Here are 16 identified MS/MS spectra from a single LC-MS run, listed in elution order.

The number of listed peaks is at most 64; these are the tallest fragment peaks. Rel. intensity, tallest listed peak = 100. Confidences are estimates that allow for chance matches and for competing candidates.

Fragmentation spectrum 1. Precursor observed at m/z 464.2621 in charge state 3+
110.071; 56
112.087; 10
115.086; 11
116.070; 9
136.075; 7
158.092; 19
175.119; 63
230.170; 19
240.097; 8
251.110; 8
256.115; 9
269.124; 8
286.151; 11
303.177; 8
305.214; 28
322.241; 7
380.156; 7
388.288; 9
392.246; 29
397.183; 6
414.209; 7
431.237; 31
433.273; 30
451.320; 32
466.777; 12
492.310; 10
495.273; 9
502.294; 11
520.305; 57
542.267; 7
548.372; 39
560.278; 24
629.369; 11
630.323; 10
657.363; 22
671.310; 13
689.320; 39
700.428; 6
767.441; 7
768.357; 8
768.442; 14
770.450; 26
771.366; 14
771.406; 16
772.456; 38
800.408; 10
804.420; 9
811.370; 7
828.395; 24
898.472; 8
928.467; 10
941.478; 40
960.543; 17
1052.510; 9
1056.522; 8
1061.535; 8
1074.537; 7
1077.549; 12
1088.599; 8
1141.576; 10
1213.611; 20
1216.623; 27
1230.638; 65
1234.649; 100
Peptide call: (tmtpro)-QLREEQQR
Estimated confidence: high
Modified residues: a TMTpro tag on the N-terminus | Theoretical neutral mass: 1389.7649 Da | Matched intensity: 31% | Cleavages seen: 6 of 7 | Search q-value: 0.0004 | Taxon: Mus musculus | Order not fixed by the main ion series: L2-R3
Peak annotations:
ion	m/z
imm R-NH3	112.09
y1-NH3	158.09
y1	175.12
y2-NH3	286.15
y2	303.18
whole tag	305.21
y3-NH3	414.21
y3	431.24
b1	433.27
y4-H2O	542.27
y4	560.28
y5-H2O	671.31
y5	689.32
y6-NH3	828.40
y7-NH3	941.48
b5	960.54
b6	1088.60

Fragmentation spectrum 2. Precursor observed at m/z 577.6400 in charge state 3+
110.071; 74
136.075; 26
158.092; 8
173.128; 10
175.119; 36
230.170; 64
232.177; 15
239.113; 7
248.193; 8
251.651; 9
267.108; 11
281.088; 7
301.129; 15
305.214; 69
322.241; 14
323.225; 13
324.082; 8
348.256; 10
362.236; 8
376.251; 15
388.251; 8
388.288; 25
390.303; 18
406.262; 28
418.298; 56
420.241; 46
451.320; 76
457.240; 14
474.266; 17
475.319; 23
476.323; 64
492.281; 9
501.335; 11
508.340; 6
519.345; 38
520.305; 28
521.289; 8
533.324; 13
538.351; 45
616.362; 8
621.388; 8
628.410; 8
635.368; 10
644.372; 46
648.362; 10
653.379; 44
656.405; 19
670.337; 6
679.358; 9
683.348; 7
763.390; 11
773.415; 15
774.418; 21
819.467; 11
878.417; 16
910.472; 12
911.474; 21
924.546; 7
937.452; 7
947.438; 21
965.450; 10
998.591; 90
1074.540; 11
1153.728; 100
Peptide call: (tmtpro)-TNQDDSLDSK(tmtpro)
Estimated confidence: high
Modified residues: a TMTpro tag on the N-terminus and a TMTpro tag on K10 | Theoretical neutral mass: 1729.8980 Da | Matched intensity: 25% | Cleavages seen: 9 of 9 | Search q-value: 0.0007 | Taxon: Mus musculus | Order not fixed by the main ion series: none
Peak annotations:
ion	m/z
whole tag	305.21
b1	406.26
y1	451.32
b2	520.31
y2	538.35
y3-H2O	635.37
b3	648.36
y3	653.38
b4	763.39
b5	878.42
a6	937.45
b6-H2O	947.44
b6	965.45

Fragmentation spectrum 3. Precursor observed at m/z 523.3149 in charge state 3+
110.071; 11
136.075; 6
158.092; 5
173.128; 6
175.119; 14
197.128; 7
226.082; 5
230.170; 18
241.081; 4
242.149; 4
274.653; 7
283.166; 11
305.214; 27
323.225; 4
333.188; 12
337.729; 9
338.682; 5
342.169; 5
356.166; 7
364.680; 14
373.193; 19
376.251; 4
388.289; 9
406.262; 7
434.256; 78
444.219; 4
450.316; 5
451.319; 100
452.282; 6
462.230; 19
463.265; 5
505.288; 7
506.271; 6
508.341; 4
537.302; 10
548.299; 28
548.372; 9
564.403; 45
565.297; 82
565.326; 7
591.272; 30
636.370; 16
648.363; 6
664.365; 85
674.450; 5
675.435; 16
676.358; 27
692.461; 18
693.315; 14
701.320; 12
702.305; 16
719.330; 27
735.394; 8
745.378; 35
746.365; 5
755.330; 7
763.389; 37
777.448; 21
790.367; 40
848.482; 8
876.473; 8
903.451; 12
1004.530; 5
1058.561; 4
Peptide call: (tmtpro)-ENQSLQIK(tmtpro)
Estimated confidence: high
Modified residues: a TMTpro tag on the N-terminus and a TMTpro tag on K8 | Theoretical neutral mass: 1566.9227 Da | Matched intensity: 41% | Cleavages seen: 7 of 7 | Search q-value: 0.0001 | Taxon: Mus musculus | Order not fixed by the main ion series: none
Peak annotations:
ion	m/z
whole tag	305.21
a1	406.26
b1	434.26
y1	451.32
b2	548.30
y2	564.40
a3	648.36
y3-H2O	674.45
y3-NH3	675.44
b3	676.36
y3	692.46
a4	735.39
b4-H2O	745.38
b4-NH3	746.37
b4	763.39
b5	876.47
b6	1004.53
Another precursor seems to contribute: (tmtpro)-EMVLAQEESAR [z=3] - y1 175.12, y3 333.19, y4 462.23, b2 565.30, y5 591.27, b3 664.37, y6 719.33, b4 777.45, y7 790.37, b5 848.48, y8 903.45

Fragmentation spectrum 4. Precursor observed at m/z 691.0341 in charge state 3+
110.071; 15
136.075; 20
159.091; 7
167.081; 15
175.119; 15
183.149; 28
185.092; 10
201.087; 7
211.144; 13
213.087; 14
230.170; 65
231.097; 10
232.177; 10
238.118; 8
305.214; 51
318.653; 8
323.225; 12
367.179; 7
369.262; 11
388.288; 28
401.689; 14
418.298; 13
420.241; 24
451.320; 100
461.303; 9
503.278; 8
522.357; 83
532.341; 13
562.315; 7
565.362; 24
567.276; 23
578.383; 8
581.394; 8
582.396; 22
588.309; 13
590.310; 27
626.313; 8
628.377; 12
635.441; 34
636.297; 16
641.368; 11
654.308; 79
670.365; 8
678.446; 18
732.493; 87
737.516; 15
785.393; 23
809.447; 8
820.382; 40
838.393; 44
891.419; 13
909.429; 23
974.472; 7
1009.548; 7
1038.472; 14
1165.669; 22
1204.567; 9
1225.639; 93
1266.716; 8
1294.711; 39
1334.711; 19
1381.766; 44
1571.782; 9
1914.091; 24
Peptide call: (tmtpro)-DM(ox)SPSAETEAPLAK(tmtpro)
Estimated confidence: high
Modified residues: a TMTpro tag on the N-terminus, oxidation on M2 and a TMTpro tag on K14 | Theoretical neutral mass: 2070.0800 Da | Matched intensity: 47% | Cleavages seen: 10 of 13 | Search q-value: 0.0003 | Taxon: Mus musculus | Order not fixed by the main ion series: P4-S5, T8-A10
Peak annotations:
ion	m/z
whole tag	305.21
b1	420.24
y1	451.32
b2-CH4SO	503.28
y2	522.36
b2	567.28
b3-CH4SO	590.31
a3	626.31
y3	635.44
b3-H2O	636.30
b3	654.31
y4	732.49
b5-H2O	820.38
b5	838.39
b6-H2O	891.42
b6	909.43
b7-CH4SO	974.47
b7	1038.47
b9-CH4SO	1204.57

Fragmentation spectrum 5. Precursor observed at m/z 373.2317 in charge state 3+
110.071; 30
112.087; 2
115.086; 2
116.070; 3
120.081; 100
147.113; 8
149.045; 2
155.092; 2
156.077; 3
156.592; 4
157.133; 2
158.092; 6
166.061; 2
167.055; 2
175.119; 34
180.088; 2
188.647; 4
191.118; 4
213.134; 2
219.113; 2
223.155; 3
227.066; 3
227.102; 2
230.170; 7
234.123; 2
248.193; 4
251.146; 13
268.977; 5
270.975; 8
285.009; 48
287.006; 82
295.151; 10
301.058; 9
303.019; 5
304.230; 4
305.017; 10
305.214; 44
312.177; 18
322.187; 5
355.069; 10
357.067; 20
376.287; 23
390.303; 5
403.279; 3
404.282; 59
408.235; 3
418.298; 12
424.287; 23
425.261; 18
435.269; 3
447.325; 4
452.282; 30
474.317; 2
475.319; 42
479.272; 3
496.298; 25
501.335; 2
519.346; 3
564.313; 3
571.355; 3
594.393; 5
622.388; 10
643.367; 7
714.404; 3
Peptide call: (tmtpro)-VAFALHR
Estimated confidence: high
Modified residues: a TMTpro tag on the N-terminus | Theoretical neutral mass: 1116.6729 Da | Matched intensity: 56% | Cleavages seen: 6 of 6 | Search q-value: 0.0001 | Taxon: Mus musculus | Order not fixed by the main ion series: none
Peak annotations:
ion	m/z
imm H	110.07
imm R-NH3	112.09
imm F	120.08
y2(2+)	156.59
y1-NH3	158.09
y1	175.12
internal AF-CO	191.12
y3(2+)	213.13
internal AF	219.11
y2-NH3	295.15
whole tag	305.21
y2	312.18
y5(2+)	322.19
a1	376.29
b1	404.28
y3-NH3	408.24
y3	425.26
a2	447.33
b2	475.32
y4-NH3	479.27
y4	496.30
a3	594.39
b3	622.39
y5	643.37
y6	714.40

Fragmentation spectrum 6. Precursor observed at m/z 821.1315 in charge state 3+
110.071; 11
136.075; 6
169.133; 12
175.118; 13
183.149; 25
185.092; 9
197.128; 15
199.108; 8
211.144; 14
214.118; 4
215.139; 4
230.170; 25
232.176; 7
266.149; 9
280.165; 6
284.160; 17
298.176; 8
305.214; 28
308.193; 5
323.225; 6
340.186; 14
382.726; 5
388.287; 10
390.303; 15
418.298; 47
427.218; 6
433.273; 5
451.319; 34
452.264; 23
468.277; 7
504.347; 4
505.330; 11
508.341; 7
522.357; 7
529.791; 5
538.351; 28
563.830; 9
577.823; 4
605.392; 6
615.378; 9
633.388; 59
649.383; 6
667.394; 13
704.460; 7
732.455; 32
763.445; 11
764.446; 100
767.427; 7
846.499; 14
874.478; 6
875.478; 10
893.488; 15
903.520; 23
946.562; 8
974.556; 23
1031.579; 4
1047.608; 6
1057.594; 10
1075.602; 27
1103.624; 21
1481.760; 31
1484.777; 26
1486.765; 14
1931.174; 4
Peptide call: (tmtpro)-LSQVNGATPVSPIEPESK(tmtpro)
Estimated confidence: high
Modified residues: a TMTpro tag on the N-terminus and a TMTpro tag on K18 | Theoretical neutral mass: 2460.3721 Da | Matched intensity: 73% | Cleavages seen: 14 of 17 | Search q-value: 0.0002 | Taxon: Mus musculus | Order not fixed by the main ion series: P9-S11, P12-I13
Peak annotations:
ion	m/z
internal PV-CO	169.13
internal PI-CO	183.15
internal SP	185.09
internal PV	197.13
internal TP	199.11
internal PI	211.14
internal VN	214.12
internal PVS-H2O	266.15
internal TPV-H2O	280.17
internal PVS	284.16
internal TPV	298.18
whole tag	305.21
internal PIE	340.19
y4(2+)	382.73
a1	390.30
b1	418.30
internal SPIE	427.22
y1	451.32
b2	505.33
y2	538.35
a3	605.39
b3-H2O	615.38
b3	633.39
y3-H2O	649.38
y3	667.39
a4	704.46
b4	732.46
y4	764.45
b5	846.50
y5-H2O	875.48
y5	893.49
b6	903.52
a7	946.56
b7	974.56
a8	1047.61
b8-H2O	1057.59
b8	1075.60
y7	1103.62

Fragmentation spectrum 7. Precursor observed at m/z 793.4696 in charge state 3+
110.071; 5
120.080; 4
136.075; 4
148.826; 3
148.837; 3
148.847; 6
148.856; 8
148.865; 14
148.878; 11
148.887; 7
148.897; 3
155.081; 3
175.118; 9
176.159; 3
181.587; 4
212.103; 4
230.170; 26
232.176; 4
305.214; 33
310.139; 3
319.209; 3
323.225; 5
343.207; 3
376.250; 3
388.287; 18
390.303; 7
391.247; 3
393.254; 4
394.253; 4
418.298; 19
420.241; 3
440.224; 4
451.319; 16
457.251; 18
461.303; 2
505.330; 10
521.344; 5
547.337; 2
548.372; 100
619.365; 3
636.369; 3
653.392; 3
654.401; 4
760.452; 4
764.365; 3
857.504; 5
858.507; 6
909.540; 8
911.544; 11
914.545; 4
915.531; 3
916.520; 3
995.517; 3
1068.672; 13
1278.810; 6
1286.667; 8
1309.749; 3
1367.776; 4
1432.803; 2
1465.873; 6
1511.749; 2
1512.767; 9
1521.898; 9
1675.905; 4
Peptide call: (tmtpro)-LSMK(tmtpro)PLGEGPPDPK(tmtpro)
Estimated confidence: high
Modified residues: a TMTpro tag on the N-terminus, a TMTpro tag on K4 and a TMTpro tag on K14 | Theoretical neutral mass: 2377.3861 Da | Matched intensity: 45% | Cleavages seen: 10 of 13 | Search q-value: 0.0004 | Taxon: Mus musculus | Order not fixed by the main ion series: P5-L6, G7-G9
Peak annotations:
ion	m/z
whole tag	305.21
internal PPD	310.14
a1	390.30
b1	418.30
y1	451.32
b2	505.33
y2	548.37
b3	636.37
y4	760.45
y5	857.50
b11(2+)	858.51
b4	1068.67
b6	1278.81
b9	1521.90

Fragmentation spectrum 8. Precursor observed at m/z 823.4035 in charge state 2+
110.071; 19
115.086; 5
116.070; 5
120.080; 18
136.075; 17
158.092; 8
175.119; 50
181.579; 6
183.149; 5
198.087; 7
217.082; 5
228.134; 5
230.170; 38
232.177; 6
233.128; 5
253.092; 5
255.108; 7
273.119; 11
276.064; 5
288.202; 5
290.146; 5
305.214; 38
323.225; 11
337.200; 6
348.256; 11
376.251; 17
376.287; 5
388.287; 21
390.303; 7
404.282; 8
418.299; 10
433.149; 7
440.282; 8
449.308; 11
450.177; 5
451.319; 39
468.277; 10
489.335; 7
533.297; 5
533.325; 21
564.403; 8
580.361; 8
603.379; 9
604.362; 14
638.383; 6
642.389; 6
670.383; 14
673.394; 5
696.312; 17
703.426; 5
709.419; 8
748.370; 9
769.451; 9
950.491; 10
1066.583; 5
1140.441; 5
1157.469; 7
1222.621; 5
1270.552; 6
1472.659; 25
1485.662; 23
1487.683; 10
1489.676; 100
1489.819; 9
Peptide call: (tmtpro)-ALNMSEFVC(cam)DR
Estimated confidence: high
Modified residues: a TMTpro tag on the N-terminus and carbamidomethylation on C9 | Theoretical neutral mass: 1644.7925 Da | Matched intensity: 29% | Cleavages seen: 7 of 10 | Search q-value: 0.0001 | Taxon: Mus musculus | Order not fixed by the main ion series: M4-E6, F7-V8
Peak annotations:
ion	m/z
imm F	120.08
y1-NH3	158.09
y1	175.12
y2-NH3	273.12
y2	290.15
whole tag	305.21
a1	348.26
b1	376.25
y3-NH3	433.15
y3	450.18
b2	489.34
b3	603.38
y5	696.31
b6	950.49
y9-NH3	1140.44
y9	1157.47
y10	1270.55

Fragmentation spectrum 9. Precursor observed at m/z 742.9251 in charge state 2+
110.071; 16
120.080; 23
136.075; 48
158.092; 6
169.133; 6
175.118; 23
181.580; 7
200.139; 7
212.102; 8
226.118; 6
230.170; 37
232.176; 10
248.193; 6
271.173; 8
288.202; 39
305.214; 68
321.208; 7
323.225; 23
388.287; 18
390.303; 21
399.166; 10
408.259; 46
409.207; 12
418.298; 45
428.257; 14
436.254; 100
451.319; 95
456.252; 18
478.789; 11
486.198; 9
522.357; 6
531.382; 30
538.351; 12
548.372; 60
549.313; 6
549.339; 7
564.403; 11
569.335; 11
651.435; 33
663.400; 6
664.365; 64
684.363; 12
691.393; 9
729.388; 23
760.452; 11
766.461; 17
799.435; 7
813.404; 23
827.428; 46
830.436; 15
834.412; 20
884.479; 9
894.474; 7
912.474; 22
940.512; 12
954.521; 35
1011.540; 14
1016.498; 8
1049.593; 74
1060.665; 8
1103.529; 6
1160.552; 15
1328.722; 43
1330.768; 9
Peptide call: (tmtpro)-MPWDSIK(tmtpro)
Estimated confidence: fairly high
Modified residues: a TMTpro tag on the N-terminus and a TMTpro tag on K7 | Theoretical neutral mass: 1483.8354 Da | Matched intensity: 34% | Cleavages seen: 5 of 6 | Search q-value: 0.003 | Taxon: Mus musculus | Order not fixed by the main ion series: P2-W3
Peak annotations:
ion	m/z
whole tag	305.21
internal PWD	399.17
a1	408.26
b1	436.25
y1	451.32
internal PWDS	486.20
y2	564.40
y3	651.44
a3	691.39
y4	766.46
b4	834.41
y6	1049.59
Another precursor seems to contribute: (tmtpro)-MLDYLQGSGETPQTDIR [z=3] - y1 175.12, y2 288.20, b2 549.34, b3 664.37, y6 729.39, b4 827.43, y7 830.44, b5 940.51, y9 1016.50, y10 1103.53, y11 1160.55

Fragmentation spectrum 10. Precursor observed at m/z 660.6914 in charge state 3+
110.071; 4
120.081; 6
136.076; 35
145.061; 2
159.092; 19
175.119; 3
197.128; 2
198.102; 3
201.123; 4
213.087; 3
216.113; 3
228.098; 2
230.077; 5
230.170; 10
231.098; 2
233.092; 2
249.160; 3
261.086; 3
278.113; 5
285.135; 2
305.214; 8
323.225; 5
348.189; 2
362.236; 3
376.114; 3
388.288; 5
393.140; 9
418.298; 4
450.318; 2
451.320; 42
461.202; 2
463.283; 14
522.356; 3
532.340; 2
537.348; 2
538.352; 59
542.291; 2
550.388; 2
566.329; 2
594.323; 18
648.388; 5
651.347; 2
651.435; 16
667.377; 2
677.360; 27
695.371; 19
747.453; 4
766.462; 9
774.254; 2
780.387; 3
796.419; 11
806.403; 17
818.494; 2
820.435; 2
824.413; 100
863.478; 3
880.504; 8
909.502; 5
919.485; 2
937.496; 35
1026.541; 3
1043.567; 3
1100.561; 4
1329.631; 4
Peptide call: (tmtpro)-GTMTEIYNDLSK(tmtpro)
Estimated confidence: high
Modified residues: a TMTpro tag on the N-terminus and a TMTpro tag on K12 | Theoretical neutral mass: 1979.0531 Da | Matched intensity: 80% | Cleavages seen: 11 of 11 | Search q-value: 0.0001 | Taxon: Mus musculus | Order not fixed by the main ion series: none
Peak annotations:
ion	m/z
imm Y	136.08
internal LS	201.12
internal TE-H2O	213.09
internal ND	230.08
internal TE	231.10
internal YN	278.11
whole tag	305.21
b1	362.24
internal YND	393.14
y1	451.32
b2	463.28
y2	538.35
a3	566.33
b3	594.32
y3	651.44
a4	667.38
b4-H2O	677.36
b4	695.37
y4	766.46
a5	796.42
b5-H2O	806.40
b5	824.41
y5-NH3	863.48
y5	880.50
a6	909.50
b6-H2O	919.49
b6	937.50
y6-NH3	1026.54
y6	1043.57
b7	1100.56
b9	1329.63

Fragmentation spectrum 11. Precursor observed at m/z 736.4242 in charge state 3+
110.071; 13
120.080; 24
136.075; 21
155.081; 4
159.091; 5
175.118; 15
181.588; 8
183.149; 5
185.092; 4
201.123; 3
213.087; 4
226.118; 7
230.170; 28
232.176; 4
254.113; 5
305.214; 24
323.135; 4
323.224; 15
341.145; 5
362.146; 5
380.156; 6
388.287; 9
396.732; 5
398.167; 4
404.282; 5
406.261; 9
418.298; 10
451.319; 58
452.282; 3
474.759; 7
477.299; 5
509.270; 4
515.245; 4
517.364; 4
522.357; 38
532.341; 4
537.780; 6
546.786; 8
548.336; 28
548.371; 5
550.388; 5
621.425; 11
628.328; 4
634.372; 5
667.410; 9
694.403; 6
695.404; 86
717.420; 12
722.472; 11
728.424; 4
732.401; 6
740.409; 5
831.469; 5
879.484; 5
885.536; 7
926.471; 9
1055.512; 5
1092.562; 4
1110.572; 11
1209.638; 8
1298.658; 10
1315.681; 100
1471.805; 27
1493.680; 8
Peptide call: (tmtpro)-TAAFPSSSGVLYTVAK(tmtpro)
Estimated confidence: high
Modified residues: a TMTpro tag on the N-terminus and a TMTpro tag on K16 | Theoretical neutral mass: 2206.2495 Da | Matched intensity: 47% | Cleavages seen: 12 of 15 | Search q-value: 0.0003 | Taxon: Mus musculus | Order not fixed by the main ion series: P5-S6, S7-G9
Peak annotations:
ion	m/z
imm F	120.08
imm Y	136.08
internal PS	185.09
internal TV	201.12
whole tag	305.21
b1	406.26
y1	451.32
b2	477.30
internal PSSSGV	515.25
y2	522.36
b3	548.34
y3	621.43
a4	667.41
b4	695.40
y4	722.47
b6	879.48
y5	885.54
b9-H2O	1092.56
b9	1110.57
b10	1209.64

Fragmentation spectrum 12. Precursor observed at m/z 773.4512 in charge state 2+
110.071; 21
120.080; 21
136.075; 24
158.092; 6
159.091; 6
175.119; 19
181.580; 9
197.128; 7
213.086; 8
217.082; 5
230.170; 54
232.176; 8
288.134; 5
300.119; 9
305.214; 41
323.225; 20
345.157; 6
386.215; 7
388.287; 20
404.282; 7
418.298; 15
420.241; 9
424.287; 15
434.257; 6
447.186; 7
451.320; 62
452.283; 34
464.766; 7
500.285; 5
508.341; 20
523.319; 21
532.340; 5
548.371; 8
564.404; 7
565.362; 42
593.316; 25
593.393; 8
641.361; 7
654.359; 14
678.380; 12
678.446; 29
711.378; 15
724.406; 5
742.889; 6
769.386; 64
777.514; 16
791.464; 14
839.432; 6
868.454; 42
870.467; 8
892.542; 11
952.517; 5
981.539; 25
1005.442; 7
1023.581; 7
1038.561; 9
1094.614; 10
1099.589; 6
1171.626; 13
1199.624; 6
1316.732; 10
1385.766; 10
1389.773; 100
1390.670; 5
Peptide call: (tmtpro)-FAMDVIGGK(tmtpro)
Estimated confidence: high
Modified residues: a TMTpro tag on the N-terminus and a TMTpro tag on K9 | Theoretical neutral mass: 1544.8882 Da | Matched intensity: 46% | Cleavages seen: 8 of 8 | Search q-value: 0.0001 | Taxon: Mus musculus | Order not fixed by the main ion series: none
Peak annotations:
ion	m/z
imm F	120.08
whole tag	305.21
a1	424.29
y1	451.32
b1	452.28
y2	508.34
b2	523.32
y3	565.36
b3	654.36
y4	678.45
b4	769.39
y5	777.51
b5	868.45
y6	892.54
b6	981.54
y7	1023.58
b7	1038.56
y8	1094.61

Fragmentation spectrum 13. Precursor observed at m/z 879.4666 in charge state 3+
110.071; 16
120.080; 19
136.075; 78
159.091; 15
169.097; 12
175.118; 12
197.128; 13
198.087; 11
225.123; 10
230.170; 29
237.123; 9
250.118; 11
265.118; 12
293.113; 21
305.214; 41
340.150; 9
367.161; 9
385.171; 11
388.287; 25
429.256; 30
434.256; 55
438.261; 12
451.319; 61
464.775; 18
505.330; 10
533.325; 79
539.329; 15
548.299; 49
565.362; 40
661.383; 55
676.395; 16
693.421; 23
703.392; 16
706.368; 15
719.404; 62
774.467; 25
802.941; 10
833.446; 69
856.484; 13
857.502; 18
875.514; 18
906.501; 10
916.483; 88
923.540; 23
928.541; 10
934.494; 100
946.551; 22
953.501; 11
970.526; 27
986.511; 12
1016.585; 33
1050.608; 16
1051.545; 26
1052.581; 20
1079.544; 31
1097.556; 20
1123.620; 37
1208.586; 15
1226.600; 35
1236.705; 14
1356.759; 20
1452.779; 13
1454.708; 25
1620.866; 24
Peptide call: (tmtpro)-EVWNTYELDLVNYQNK(tmtpro)
Estimated confidence: high
Modified residues: a TMTpro tag on the N-terminus and a TMTpro tag on K16 | Theoretical neutral mass: 2635.3779 Da | Matched intensity: 57% | Cleavages seen: 13 of 15 | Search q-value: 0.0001 | Taxon: Mus musculus | Order not fixed by the main ion series: L8-D9, L10-V11
Peak annotations:
ion	m/z
imm Y	136.08
imm W	159.09
internal TY-CO	237.12
internal TY	265.12
internal YE	293.11
whole tag	305.21
b1	434.26
y1	451.32
a2	505.33
b2	533.33
y2	565.36
y3-NH3	676.40
y3	693.42
b3	719.40
b4	833.45
y4	856.48
a5	906.50
b5-H2O	916.48
b5	934.49
y5-NH3	953.50
y5	970.53
b6-H2O	1079.54
b6	1097.56
b7-H2O	1208.59
b7	1226.60
b9	1454.71
Another precursor seems to contribute: (tmtpro)-QDLLTAAPASEIAEGLNLHTIR [z=3] - y1 175.12, b2 548.30, b3 661.38, b4 774.47, b5 875.51, y8 923.54, b6 946.55, y9 1052.58, y10 1123.62, y11 1236.71, y13 1452.78, y15 1620.87

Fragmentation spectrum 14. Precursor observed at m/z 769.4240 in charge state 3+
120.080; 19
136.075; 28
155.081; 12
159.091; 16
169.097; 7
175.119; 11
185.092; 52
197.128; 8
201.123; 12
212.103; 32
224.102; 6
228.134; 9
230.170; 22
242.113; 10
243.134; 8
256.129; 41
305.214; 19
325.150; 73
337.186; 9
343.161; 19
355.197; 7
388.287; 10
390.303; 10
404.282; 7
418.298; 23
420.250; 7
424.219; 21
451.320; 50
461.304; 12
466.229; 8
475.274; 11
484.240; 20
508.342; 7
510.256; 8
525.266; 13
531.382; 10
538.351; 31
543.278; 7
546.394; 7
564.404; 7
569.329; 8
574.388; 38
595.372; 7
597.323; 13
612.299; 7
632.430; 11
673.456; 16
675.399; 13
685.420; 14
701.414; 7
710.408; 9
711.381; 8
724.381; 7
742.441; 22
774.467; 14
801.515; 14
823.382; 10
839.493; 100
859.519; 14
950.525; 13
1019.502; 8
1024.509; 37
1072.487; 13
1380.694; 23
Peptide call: (ac)-AAASVTSPGSLELLQPGFSK(tmtpro)
Estimated confidence: fairly high
Modified residues: acetylation on the N-terminus and a TMTpro tag on K20 | Theoretical neutral mass: 2305.2490 Da | Matched intensity: 55% | Cleavages seen: 9 of 19 | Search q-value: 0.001 | Taxon: Mus musculus | Order not fixed by the main ion series: A1-A2, V5-T6, S7-Q15
Peak annotations:
ion	m/z
imm F	120.08
internal PG	155.08
b2	185.09
internal VT	201.12
internal SPG-H2O	224.10
a3	228.13
internal SPG	242.11
internal LE	243.13
b3	256.13
whole tag	305.21
b4-H2O	325.15
b4	343.16
internal PGSL	355.20
y5(2+)	420.25
b5-H2O	424.22
y1	451.32
y6-H2O(2+)	475.27
internal PGSLE	484.24
b6-H2O	525.27
y2	538.35
b6	543.28
internal PGSLEL	597.32
b7-H2O	612.30
y3	685.42
y4	742.44
y5	839.49
y6-NH3	950.53

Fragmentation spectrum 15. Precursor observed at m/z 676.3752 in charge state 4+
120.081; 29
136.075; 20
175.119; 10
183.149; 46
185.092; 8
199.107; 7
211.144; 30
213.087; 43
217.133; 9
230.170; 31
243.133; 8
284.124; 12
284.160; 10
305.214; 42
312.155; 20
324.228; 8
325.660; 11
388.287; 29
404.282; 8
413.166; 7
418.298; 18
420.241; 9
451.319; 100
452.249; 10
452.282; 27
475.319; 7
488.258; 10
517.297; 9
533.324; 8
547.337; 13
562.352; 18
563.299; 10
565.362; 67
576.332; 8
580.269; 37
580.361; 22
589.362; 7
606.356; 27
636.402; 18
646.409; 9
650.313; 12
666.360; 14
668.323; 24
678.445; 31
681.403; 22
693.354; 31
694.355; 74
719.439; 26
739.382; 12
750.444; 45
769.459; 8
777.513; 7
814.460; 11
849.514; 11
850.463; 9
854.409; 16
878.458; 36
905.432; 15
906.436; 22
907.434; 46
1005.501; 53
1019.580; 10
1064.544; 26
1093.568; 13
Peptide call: (tmtpro)-M(ox)ESPIPILPLPTPDAETEK(tmtpro)
Estimated confidence: fairly high
Modified residues: a TMTpro tag on the N-terminus, oxidation on M1 and a TMTpro tag on K19 | Theoretical neutral mass: 2701.4745 Da | Matched intensity: 25% | Cleavages seen: 7 of 18 | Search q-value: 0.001 | Order not fixed by the main ion series: E2-S3, P4-I5, P6-T12, P13-E16
Peak annotations:
ion	m/z
internal PDA	284.12
whole tag	305.21
internal IPI	324.23
internal PDAE	413.17
y1	451.32
b1	452.25
y2-H2O	562.35
y2	580.36
b3-H2O	650.31
b3	668.32
y3	681.40
b5-CH4SO	814.46
a5	850.46
b5	878.46
y7	1093.57
Another precursor seems to contribute: (tmtpro)-DC(cam)IPDVLEVINK(tmtpro) [z=3] - y2 565.36, b2 580.27, y3 678.45, b3 693.35, y4 777.51, b5 905.43

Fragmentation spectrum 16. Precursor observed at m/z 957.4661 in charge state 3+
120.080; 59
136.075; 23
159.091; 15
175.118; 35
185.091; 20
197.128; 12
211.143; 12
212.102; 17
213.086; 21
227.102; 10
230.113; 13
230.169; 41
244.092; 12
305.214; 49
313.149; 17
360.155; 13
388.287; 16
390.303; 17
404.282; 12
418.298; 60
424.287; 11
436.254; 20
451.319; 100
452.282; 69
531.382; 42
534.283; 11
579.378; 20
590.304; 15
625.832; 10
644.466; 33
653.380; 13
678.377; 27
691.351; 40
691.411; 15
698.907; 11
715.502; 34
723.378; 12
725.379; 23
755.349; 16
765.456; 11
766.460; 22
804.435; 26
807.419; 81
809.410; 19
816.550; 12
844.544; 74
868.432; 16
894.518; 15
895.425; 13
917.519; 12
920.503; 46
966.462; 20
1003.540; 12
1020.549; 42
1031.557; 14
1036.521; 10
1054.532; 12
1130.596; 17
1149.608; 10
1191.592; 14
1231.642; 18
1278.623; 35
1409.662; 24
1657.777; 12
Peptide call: (tmtpro)-FPEELTQTFMSC(cam)NLITGM(ox)FQR
Estimated confidence: fairly high
Modified residues: a TMTpro tag on the N-terminus, carbamidomethylation on C12 and oxidation on M18 | Theoretical neutral mass: 2869.3773 Da | Matched intensity: 39% | Cleavages seen: 8 of 20 | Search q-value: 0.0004 | Taxon: Mus musculus | Order not fixed by the main ion series: P2-E3, T6-Q7, T8-L14, T16-Q20
Peak annotations:
ion	m/z
imm F	120.08
y1	175.12
whole tag	305.21
a1	424.29
b1	452.28
y5-CH4SO	590.30
b3	678.38
y6-CH4SO	691.35
y6	755.35
y7-CH4SO	804.44
b4	807.42
y7	868.43
y8-CH4SO	917.52
b5	920.50
b6-H2O	1003.54
y9-CH4SO	1031.56
b7	1149.61
y10-CH4SO	1191.59
y11-CH4SO	1278.62
y12-CH4SO	1409.66
y14-CH4SO	1657.78

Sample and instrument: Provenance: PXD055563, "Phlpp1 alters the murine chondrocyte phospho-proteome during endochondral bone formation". The biological material was derived from Mus musculus. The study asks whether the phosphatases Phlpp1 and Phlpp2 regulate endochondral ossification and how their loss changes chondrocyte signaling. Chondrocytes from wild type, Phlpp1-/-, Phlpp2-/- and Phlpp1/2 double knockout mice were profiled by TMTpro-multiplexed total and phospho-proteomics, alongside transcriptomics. Conditions of this sample: material: chondrocytes; extract: total protein (unenriched); fraction: 04. Enzyme used for proteolysis: trypsin. The spectra were recorded on Orbitrap Fusion Lumos.